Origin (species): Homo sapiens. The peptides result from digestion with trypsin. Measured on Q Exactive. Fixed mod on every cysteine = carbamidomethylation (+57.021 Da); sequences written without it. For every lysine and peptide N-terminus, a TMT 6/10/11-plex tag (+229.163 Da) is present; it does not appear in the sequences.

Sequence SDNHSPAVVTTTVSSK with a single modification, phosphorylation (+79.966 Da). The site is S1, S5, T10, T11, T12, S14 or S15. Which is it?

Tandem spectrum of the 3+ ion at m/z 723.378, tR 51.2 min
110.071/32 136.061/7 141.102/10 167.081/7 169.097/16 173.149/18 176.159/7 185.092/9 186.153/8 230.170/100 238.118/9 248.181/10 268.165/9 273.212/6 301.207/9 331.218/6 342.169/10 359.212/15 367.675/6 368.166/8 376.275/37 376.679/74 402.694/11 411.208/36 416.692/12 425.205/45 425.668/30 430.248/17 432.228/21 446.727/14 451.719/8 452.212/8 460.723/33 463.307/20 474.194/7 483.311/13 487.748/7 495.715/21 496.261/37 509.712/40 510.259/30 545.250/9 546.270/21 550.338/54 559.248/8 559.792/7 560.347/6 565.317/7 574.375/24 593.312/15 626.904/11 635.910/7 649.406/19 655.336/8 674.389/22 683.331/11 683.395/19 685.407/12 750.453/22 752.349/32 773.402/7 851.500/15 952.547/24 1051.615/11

Judged by b2 at 432.228, b3 at 546.270 and b4 at 683.331, the fit is to S5 and not to S1. Agreement with b5 2+ at 425.668, b7 2+ at 509.712 and y7 at 952.547 is found for S5 but not for T10. The modification must be on S5, not on T11, to fit b5 2+ at 425.668, b7 2+ at 509.712 and y7 at 952.547. The location is S5: SDNHS(ph)PAVVTTTVSSK.

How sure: high, 99%
Identified fragments: {"376.275": "y1 +K", "463.307": "y2 +S", "550.338": "y3 +S", "649.406": "y4 +V", "750.453": "y5 +T", "851.500": "y6 +T", "952.547": "y7 +T", "1051.615": "y8 +V", "432.228": "b2 +SD", "546.270": "b3 +N", "683.331": "b4 +H", "342.169": "b4 2+", "425.668": "b5 2+ +S(ph)", "474.194": "b6 2+ +P", "509.712": "b7 2+ +A", "559.248": "b8 2+ +V", "752.349": "b5-H3PO4", "376.679": "b5-H3PO4 2+", "425.205": "b6-H3PO4 2+", "460.723": "b7-H3PO4 2+", "510.259": "b8-H3PO4 2+", "559.792": "b9-H3PO4 2+", "655.336": "a4", "141.102": "internal PA-CO", "169.097": "internal PA", "268.165": "internal PAV", "110.071": "immonium H", "230.170": "whole tag"}